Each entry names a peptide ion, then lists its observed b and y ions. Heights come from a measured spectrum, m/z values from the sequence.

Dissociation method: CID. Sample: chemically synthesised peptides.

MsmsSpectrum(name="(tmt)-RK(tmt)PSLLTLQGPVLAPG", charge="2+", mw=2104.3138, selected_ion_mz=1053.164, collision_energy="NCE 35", mz=np.array([684.461,738.414,743.529,748.490,777.001,825.527,875.061,931.603,952.546,967.122,1015.648,1153.782,1254.830,1367.914,1495.972,1552.994]), intensity=np.array([20,30,10,110,120,50,310,780,40,1000,20,30,10,30,40,20]), ion=["b8²⁺","y8","b2","b9²⁺","b10²⁺","b11²⁺","b12²⁺","b13²⁺","y10","b14²⁺","b15²⁺","b6","b7","b8","b9","b10"])

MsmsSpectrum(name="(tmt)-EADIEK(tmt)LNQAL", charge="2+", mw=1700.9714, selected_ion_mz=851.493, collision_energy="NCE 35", mz=np.array([331.198,359.213,430.250,445.241,522.816,545.277,558.325,572.834,629.376,636.872,658.361,672.390,686.398,750.427,785.946,787.404,915.582,1044.625,1144.661,1157.709,1257.745,1272.736,1343.773,1371.788]), intensity=np.array([30,50,50,10,10,370,20,120,180,20,80,40,240,660,1000,450,110,80,30,280,40,30,60,20]), ion=["y3","b1","b2","y4","y7²⁺","b3","y5","b6²⁺","b7²⁺","y9²⁺","b4","y10²⁺","b8²⁺","b9²⁺","b10²⁺","b5","y6","y7","b6","y8","b7","y9","y10","b8"])

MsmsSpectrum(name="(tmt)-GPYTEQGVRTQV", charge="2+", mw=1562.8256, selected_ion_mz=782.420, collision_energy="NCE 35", mz=np.array([287.192,347.193,503.294,547.308,602.362,609.327,639.328,648.355,659.383,659.851,723.881,777.398,787.442,905.457,916.485,962.478,1017.532,1061.547,1180.596,1217.648,1277.648]), intensity=np.array([260,50,200,230,100,900,10,440,440,100,1000,50,310,460,330,420,370,650,60,50,620]), ion=["b1","y3","y4","b3","y5","b9²⁺","y11²⁺","b4","y6","b10²⁺","b11²⁺","b5","y7","b6","y8","b7","y9","b8","y10","b9","y11"])

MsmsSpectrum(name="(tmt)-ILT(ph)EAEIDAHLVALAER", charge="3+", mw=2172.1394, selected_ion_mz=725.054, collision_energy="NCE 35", mz=np.array([244.645,304.162,343.254,375.199,386.240,454.769,456.338,488.283,490.288,547.801,559.320,604.343,637.352,658.388,668.865,701.844,704.383,758.387,766.395,768.904,771.472,807.921,837.432,843.439,859.411,899.981,908.531,935.500,966.475,979.568,1000.021,1079.559,1094.595,1194.586,1207.679,1265.623,1336.722]), intensity=np.array([10,30,120,90,30,210,100,150,450,120,430,280,140,1000,360,620,690,580,80,150,700,170,160,260,50,320,290,80,270,100,90,80,120,170,90,150,20]), ion=["y4²⁺","y2","b1","y3","y7²⁺","y8²⁺","b2","y4","y9²⁺","y10²⁺","y5","y11²⁺","b3","y6","y12²⁺","b10²⁺","y13²⁺","b11²⁺","b4","y14²⁺","y7","b12²⁺","b5","b13²⁺","y15²⁺","b14²⁺","y8","b15²⁺","b6","y9","b16²⁺","b7","y10","b8","y11","b9","y12"])

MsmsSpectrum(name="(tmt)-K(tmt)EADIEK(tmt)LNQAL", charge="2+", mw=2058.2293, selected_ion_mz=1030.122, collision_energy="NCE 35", mz=np.array([587.428,716.471,751.463,787.508,808.005,865.027,902.535,915.582,929.056,964.575,1015.619,1044.625,1144.661,1157.709,1272.736,1343.773,1472.816,1501.919,1615.003,1729.046]), intensity=np.array([110,150,340,60,290,540,830,310,1000,950,50,60,210,580,60,110,100,20,20,10]), ion=["b1","b2","b7²⁺","b3","b8²⁺","b9²⁺","b4","y6","b10²⁺","b11²⁺","b5","y7","b6","y8","y9","y10","y11","b7","b8","b9"])

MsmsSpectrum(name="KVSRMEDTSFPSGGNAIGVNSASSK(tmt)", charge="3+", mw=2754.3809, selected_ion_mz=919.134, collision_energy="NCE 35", mz=np.array([275.674,354.708,376.276,411.730,463.308,471.304,474.234,489.775,517.750,546.317,550.340,581.835,591.285,602.344,621.377,638.857,639.811,667.367,683.327,695.878,708.409,711.838,731.387,739.394,740.348,787.920,797.370,822.452,832.888,846.414,861.455,889.431,904.971,921.520,947.461,955.495,967.475,978.542,1013.008,1024.497,1034.494,1068.013,1077.529,1091.626,1103.531,1143.049,1147.047,1162.663,1181.562,1190.563,1221.100,1264.616,1276.706,1278.615,1314.150,1333.727,1365.647,1390.749,1422.668,1477.781,1479.690,1574.834,1593.733,1664.770,1777.854,1808.934]), intensity=np.array([10,10,220,10,120,20,220,40,50,40,180,20,90,60,150,20,50,30,110,80,200,80,220,80,100,340,250,450,1000,120,240,670,130,30,190,40,320,670,60,240,100,120,50,140,150,40,110,80,280,80,40,30,70,30,20,20,30,40,20,40,30,30,40,30,30,40]), ion=["y3²⁺","y5²⁺","y1","y6²⁺","y2","b4","b8²⁺","y8²⁺","b9²⁺","y9²⁺","y3","y10²⁺","b10²⁺","b5","y4","y11²⁺","b11²⁺","y12²⁺","b12²⁺","y13²⁺","y5","b13²⁺","b6","y14²⁺","b14²⁺","y15²⁺","b15²⁺","y6","b16²⁺","b7","y16²⁺","b17²⁺","y17²⁺","y7","b8","y18²⁺","b19²⁺","y8","y19²⁺","b20²⁺","b9","b21²⁺","y20²⁺","y9","b22²⁺","y21²⁺","b23²⁺","y10","b10","b24²⁺","y22²⁺","y23²⁺","y11","b11","y24²⁺","y12","b12","y13","b13","y14","b14","y15","b15","b16","b17","y17"])

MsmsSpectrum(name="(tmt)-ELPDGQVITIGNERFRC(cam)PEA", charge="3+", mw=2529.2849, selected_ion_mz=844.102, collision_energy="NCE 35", mz=np.array([316.150,359.213,468.229,472.297,476.181,532.751,569.350,618.283,632.282,674.825,684.377,725.349,741.398,779.350,781.891,831.425,869.457,876.478,923.965,935.452,950.012,968.525,981.479,1028.063,1030.005,1081.609,1086.547,1108.078,1156.605,1178.537,1182.657,1595.848]), intensity=np.array([10,140,60,200,20,10,10,20,30,20,320,30,40,60,40,20,190,40,1000,30,40,150,30,20,470,50,260,10,10,70,30,20]), ion=["y3","b1","y7²⁺","b2","y4","y8²⁺","b3","y10²⁺","y5","y11²⁺","b4","y12²⁺","b5","y6","y13²⁺","y14²⁺","b6","b14²⁺","y16²⁺","y7","b15²⁺","b7","y17²⁺","b16²⁺","y18²⁺","b8","y19²⁺","b17²⁺","b18²⁺","y9","b9","b13"])

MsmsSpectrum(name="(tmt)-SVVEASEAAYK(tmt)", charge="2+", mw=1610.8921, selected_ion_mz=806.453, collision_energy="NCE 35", mz=np.array([317.202,376.276,416.271,515.339,539.339,549.287,598.822,610.376,644.382,681.413,715.419,810.456,897.488,931.493,968.525,1002.531,1073.568,1097.568,1196.636,1236.631,1295.704]), intensity=np.array([270,550,490,480,660,20,20,570,1000,860,590,70,750,530,820,590,670,840,770,330,260]), ion=["b1","y1","b2","b3","y2","y8²⁺","y9²⁺","y3","b4","y4","b5","y5","y6","b7","y7","b8","b9","y8","y9","b10","y10"])

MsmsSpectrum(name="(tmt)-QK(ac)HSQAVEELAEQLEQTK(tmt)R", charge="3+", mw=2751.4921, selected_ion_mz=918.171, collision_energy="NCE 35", mz=np.array([317.216,333.200,358.229,376.716,381.245,440.746,445.766,476.264,502.309,525.798,528.334,532.377,566.338,590.320,630.859,633.424,654.841,665.393,666.378,711.383,722.920,746.901,752.425,761.483,787.441,811.423,851.962,875.452,880.484,890.526,901.497,931.994,937.015,951.521,996.515,1001.044,1003.610,1044.560,1050.589,1060.545,1111.068,1113.090,1131.668,1179.632,1198.143,1260.711,1289.698,1308.675,1331.748,1421.759,1444.832,1492.796,1573.875,1621.838,1702.917,1749.897,1801.986,1873.023,1992.024]), intensity=np.array([40,20,130,450,80,110,40,240,60,170,240,50,170,250,70,160,620,230,160,280,180,140,120,150,180,180,240,370,330,1000,160,40,110,160,60,150,190,500,210,90,70,590,160,160,300,180,540,100,200,60,60,70,50,80,30,20,20,20,30]), ion=["y3²⁺","b3²⁺","b1","b4²⁺","y4²⁺","b5²⁺","y5²⁺","b6²⁺","y6²⁺","b7²⁺","b2","y2","y7²⁺","b8²⁺","y8²⁺","y3","b9²⁺","b3","y9²⁺","b10²⁺","y10²⁺","b11²⁺","b4","y4","y11²⁺","b12²⁺","y12²⁺","b13²⁺","b5","y5","y13²⁺","b14²⁺","y14²⁺","b6","b15²⁺","y15²⁺","y6","y16²⁺","b7","b16²⁺","b17²⁺","y17²⁺","y7","b8","y18²⁺","y8","b18²⁺","b9","y9","b10","y10","b11","y11","b12","y12","b13","y13","y14","b15"])